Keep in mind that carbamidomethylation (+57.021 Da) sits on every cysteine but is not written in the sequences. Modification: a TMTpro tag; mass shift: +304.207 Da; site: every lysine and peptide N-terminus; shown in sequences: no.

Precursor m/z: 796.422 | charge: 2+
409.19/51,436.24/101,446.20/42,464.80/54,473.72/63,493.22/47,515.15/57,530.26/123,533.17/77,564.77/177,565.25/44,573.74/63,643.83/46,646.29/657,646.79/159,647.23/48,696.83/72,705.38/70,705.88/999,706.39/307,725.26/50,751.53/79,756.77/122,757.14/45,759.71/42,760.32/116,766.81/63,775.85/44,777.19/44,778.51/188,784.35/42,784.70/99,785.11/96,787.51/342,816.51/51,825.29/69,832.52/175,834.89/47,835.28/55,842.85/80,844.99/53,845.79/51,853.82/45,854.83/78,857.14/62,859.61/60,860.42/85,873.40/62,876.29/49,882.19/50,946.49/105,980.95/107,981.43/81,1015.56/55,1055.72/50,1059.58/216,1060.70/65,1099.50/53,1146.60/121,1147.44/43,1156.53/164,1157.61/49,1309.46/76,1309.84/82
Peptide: MGPGLSVLSYTY (confidence 99%)
Modified residues: only the fixed ones | Molecular formula: C67[13C]7H115N13[15N]2O21S | Neutral mass: 1590.829 Da | Order taken from the database: P3-L5, S6-V7, T11-Y12
Marked peaks: {"b1+": 436.24, "y3+": 446.20, "b2+": 493.22, "y4-H2O+": 515.15, "y4+": 533.17, "y5+": 646.29, "b5+": 760.32, "precursor-H2O++": 787.51, "y7+": 832.52, "b7+": 946.49, "b8+": 1059.58, "b8+ M+1": 1060.70, "y10+": 1099.50, "b9+": 1146.60, "b9+ M+1": 1147.44, "y11+": 1156.53, "y11+ M+1": 1157.61, "b10+": 1309.84}

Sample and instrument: The sample originates from Macaca mulatta. Sample details: run type: fraction series; material: seminal fluid; mixed conditions: pre-THC, moderate THC, heavy THC and post-discontinuation samples plus pooled reference. Protease: trypsin. The instrument in this experiment was Orbitrap Fusion. Fragment masses are of low resolution, good to about 0.5 m/z.